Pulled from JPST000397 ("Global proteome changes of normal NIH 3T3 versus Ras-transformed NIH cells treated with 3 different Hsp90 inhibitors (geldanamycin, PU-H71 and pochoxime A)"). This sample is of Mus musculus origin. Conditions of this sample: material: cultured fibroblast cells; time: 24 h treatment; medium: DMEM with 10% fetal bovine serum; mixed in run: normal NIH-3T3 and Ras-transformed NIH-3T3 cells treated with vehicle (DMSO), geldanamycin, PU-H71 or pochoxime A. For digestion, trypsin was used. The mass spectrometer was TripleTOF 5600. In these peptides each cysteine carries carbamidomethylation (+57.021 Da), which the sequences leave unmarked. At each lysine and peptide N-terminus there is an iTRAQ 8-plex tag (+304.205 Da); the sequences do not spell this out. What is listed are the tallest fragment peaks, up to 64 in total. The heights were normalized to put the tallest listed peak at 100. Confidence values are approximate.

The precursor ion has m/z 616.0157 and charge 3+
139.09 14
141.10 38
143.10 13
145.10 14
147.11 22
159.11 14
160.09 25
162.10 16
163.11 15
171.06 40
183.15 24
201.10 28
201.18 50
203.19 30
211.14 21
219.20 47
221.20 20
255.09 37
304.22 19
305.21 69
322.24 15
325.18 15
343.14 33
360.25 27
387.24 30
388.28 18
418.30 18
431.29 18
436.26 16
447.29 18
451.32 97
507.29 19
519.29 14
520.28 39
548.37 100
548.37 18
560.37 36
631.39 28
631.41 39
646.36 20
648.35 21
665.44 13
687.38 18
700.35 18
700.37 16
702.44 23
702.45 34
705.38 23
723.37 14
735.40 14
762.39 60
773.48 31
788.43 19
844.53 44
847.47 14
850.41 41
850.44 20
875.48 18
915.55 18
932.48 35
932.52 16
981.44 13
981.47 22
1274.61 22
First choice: MALDDMISTLK (fairly confident, 90%)
Modified residues: only the fixed ones
Calculated monoisotopic mass: 1845.0201 Da
Mass error: +2.8 ppm
Bonds covered: 7 of 10
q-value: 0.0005
Taxon: Mus musculus
Observed mass: 1845.025 Da
Order not shown by the fragments: L3-D4, I7-S8, T9-L10
Peak labels:
- 451.32: y1
- 305.21: tag ion
- 850.41: b5
- 981.47: b6
- 507.29: b2
- 436.26: b1
- 735.40: b4
- 665.44: y3